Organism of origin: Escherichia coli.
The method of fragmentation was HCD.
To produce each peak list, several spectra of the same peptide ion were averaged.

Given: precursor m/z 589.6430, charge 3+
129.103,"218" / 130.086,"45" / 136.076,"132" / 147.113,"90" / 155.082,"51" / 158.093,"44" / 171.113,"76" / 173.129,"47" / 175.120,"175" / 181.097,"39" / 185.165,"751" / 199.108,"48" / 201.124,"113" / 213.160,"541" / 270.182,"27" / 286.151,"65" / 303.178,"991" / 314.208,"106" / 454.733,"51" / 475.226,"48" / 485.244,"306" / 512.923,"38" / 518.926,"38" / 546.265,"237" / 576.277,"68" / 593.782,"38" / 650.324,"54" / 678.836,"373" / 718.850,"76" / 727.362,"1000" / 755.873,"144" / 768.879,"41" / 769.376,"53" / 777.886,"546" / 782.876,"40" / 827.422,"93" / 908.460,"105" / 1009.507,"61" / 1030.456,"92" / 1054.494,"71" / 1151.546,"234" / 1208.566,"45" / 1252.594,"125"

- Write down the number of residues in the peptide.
  The peptide has 17 residues.

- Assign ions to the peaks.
  175.120 y1, 303.178 y2, 475.226 y4, 546.265 y5, 1030.456 y10, 593.782 y11++, 650.324 y12++, 678.836 y13++, 727.362 y14++, 485.244 y14+++, 777.886 y15++, 518.926 y15+++, 827.422 y16++, 213.160 b2, 314.208 b3, 158.093 y1-NH3, 286.151 y2-NH3, 718.850 y14-NH3++, 768.879 y15-H2O++, 769.376 y15-NH3++, 185.165 a2, 155.082 int(PG), 171.113 int(GI), 173.129 int(VT-CO), 181.097 int(TP-H2O), 199.108 int(TP), 201.124 int(VT)

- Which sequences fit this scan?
  LVTPGIRPQGSDAGDQR (confident)